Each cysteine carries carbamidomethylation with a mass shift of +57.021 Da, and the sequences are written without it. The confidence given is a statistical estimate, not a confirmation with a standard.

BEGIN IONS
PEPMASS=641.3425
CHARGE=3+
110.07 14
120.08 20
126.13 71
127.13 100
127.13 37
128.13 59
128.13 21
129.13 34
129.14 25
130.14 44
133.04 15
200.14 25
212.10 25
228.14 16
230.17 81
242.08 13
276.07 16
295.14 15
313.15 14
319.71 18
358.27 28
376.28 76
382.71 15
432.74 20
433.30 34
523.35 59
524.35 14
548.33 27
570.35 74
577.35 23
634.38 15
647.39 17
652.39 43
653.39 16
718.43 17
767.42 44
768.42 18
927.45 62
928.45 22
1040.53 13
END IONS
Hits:
* TQKITKFIT[Phospho]FDMKLK: 0.70
* TQKIT[Phospho]KFITFDMKLK: 0.15
The fragments leave the site open.
Ions assigned, assuming the first: y5 634.38; b2 230.17; b3 358.27; y2-H2O 242.08; y7-H3PO4 2+ 432.74; b2-H2O 212.10; imm. F 120.08

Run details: The sample was taken from Mus musculus. Sample details: strain: C57BL/6J; material: pancreatic islets. The fragment scans are low resolution (about ±0.5 m/z).